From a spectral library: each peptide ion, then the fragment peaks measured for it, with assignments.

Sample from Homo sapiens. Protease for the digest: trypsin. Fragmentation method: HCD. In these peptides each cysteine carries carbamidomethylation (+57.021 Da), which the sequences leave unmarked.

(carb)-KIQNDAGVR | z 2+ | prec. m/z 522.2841
[74.061:3]
[84.045:9] "Imm-Q-NH3"
[84.081:36] "Imm-K-NH3"
[86.097:28] "Imm-L/I"
[101.071:9] "Imm-Q"
[101.108:4] "Imm-K"
[102.056:4]
[110.072:9]
[112.087:3] "Imm-R-NH3"
[115.087:4]
[129.066:3] "int AG"
[129.102:100]
[130.086:4]
[136.076:3]
[147.113:6]
[155.081:22]
[158.092:5] "y1-NH3"
[172.108:7] "b1"
[173.128:16]
[175.119:26] "y1"
[187.143:3]
[195.113:3]
[197.164:7]
[201.123:5]
[214.082:3]
[224.175:6]
[232.093:2]
[232.140:10]
[240.134:2]
[240.170:23]
[242.149:3] "int IQ"
[242.186:4]
[257.197:3] "a2"
[267.181:5] "b2-H2O"
[268.165:5] "b2-NH3"
[283.140:5]
[285.192:10] "b2"
[299.061:2]
[301.058:4]
[301.130:4]
[303.177:3]
[306.181:5]
[331.207:7] "y3"
[347.167:2]
[351.203:19]
[358.136:3] "int QND"
[385.219:2] "y4-NH3"
[396.224:3] "b3-NH3"
[402.245:38] "y4"
[456.295:3]
[500.779:10]
[505.258:5]
[507.196:4]
[513.769:15] "prec-NH3^2+"
[517.271:11] "y5"
[614.288:3] "y6-NH3"
[618.230:3]
[631.315:35] "y6"
[658.314:15]
[741.359:5] "y7-H2O"
[742.348:14] "y7-NH3"
[743.362:4]
[759.372:33] "y7"
[872.456:20] "y8"
Conf.: 0.99

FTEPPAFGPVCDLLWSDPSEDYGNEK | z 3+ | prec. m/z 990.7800
[110.072:8]
[120.081:34] "Imm-F"
[129.102:12] "y1-H2O"
[130.065:18]
[130.087:7] "y1-NH3"
[132.081:16]
[136.076:12] "Imm-Y"
[141.102:7] "int PA-CO"
[147.113:13] "y1"
[155.082:8] "int GP"
[159.092:100] "Imm-W"
[169.097:7] "int PA"
[169.134:7]
[185.092:8] "int PS"
[227.103:7] "int EP"
[231.114:23] "b2-H2O"
[249.123:8] "b2"
[258.145:6] "y2-H2O"
[266.150:23] "int PPA"
[276.066:13] "int CD"
[276.156:6] "y2"
[284.124:10]
[354.109:6]
[360.156:13] "b3-H2O"
[372.120:7]
[389.148:18] "int CDL"
[390.197:9] "y3"
[413.218:12] "int PPAF"
[428.288:7]
[429.162:17] "int DPSE"
[447.218:28] "y4"
[472.184:12] "int PVCD"
[519.722:17] "y9^2+"
[529.208:20]
[551.257:7]
[610.284:38] "y5"
[638.366:6]
[642.291:6]
[643.311:15] "b6"
[666.362:13]
[676.273:9]
[725.312:19] "y6"
[772.362:7] "b7-H2O"
[779.370:6]
[790.379:28] "b7"
[844.373:6]
[847.403:12] "b8"
[854.342:9] "y7"
[878.444:11]
[892.335:6]
[941.406:46]
[1020.426:8] "y9-H2O"
[1021.413:9] "y9-NH3"
[1026.512:6]
[1038.439:85] "y9"
[1043.519:8] "b10"
[1054.510:8]
[1055.517:8]
[1153.463:16] "y10"
[1167.590:9]
[1240.498:20] "y11"
[1318.577:8] "b12"
[1426.558:8] "y12"
[1431.650:6] "b13"
Conf.: 0.99

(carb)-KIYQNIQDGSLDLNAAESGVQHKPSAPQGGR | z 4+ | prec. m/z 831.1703
[129.099:13]
[129.104:26]
[136.078:11] "Imm-Y"
[175.116:10]
[175.123:7]
[232.071:8]
[266.157:8]
[307.088:14]
[331.139:9]
[362.134:8]
[373.171:7] "int DGSL"
[390.130:7]
[448.254:8] "b3"
[454.128:21]
[474.303:25]
[514.273:19] "y5"
[526.251:7]
[531.284:11]
[561.300:9]
[604.816:9]
[659.854:9] "y13^2+"
[660.354:11] "y13^2+ isotope"
[668.338:7]
[673.328:8] "b5-NH3"
[676.327:12]
[678.337:8]
[703.369:27] "y14^2+"
[727.871:7]
[728.367:7]
[766.387:8] "b13^2+"
[767.890:30] "y15^2+"
[769.395:100] "y8"
[786.416:8] "b6-NH3"
[790.374:9]
[799.378:85]
[799.938:14]
[803.401:30] "y16^2+"
[803.910:34]
[809.432:8]
[821.400:9]
[822.364:9]
[837.424:8]
[838.926:38] "y17^2+"
[858.932:8] "b15^2+"
[887.437:12] "y18-NH3^2+"
[895.948:46] "y18^2+"
[897.491:22] "y9"
[931.502:12] "b7"
[950.473:8]
[952.490:14] "y19^2+"
[974.526:18]
[1001.488:10] "y20-NH3^2+"
[1010.003:26] "y20^2+"
[1020.510:7]
[1021.514:14]
[1034.551:17] "y10"
[1046.528:8] "b8"
[1046.615:20]
[1061.555:24]
[1162.603:11] "y11"
[1172.569:13] "b10-H2O"
[1208.626:15]
[1282.660:8]
[1418.691:17] "b12"
Conf.: 0.99

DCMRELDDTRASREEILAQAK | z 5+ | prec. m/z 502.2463
[101.071:8] "Imm-Q"
[102.055:6] "Imm-E"
[104.053:5] "Imm-M"
[116.016:4]
[120.081:23]
[128.058:2]
[129.102:27] "y1-H2O"
[130.086:19] "y1-NH3"
[131.082:5]
[133.061:28]
[147.113:22] "y1"
[159.076:10]
[185.165:4]
[200.139:4] "y2-H2O"
[212.103:6]
[217.137:5]
[218.151:10] "y2"
[248.069:6] "a2"
[276.064:10] "b2"
[329.182:5] "y3-NH3"
[415.709:7]
[417.243:4] "y4"
[472.252:4]
[485.939:3]
[491.610:100] "y13^3+"
[492.803:22]
[514.798:4]
[526.030:8]
[526.281:7]
[528.794:8]
[529.955:9] "y14^3+"
[530.277:10] "int MREL"
[530.628:8]
[554.786:5]
[558.792:26]
[559.040:23]
[559.292:29]
[564.312:14] "y10-NH3^2+"
[568.295:23] "y15^3+"
[572.824:6] "y10^2+"
[583.291:6]
[588.379:6]
[595.040:4]
[598.800:7]
[599.052:8]
[599.295:11]
[599.544:5]
[605.982:8] "y16^3+"
[606.327:9]
[614.340:5]
[628.343:22]
[629.279:4]
[645.298:6]
[648.997:4] "y17^3+"
[649.343:2]
[649.862:5]
[672.342:5]
[672.674:8]
[672.862:5]
[702.360:4]
[712.333:5]
[760.331:24]
[773.493:6]
[920.355:8] "b7"
Conf.: 0.99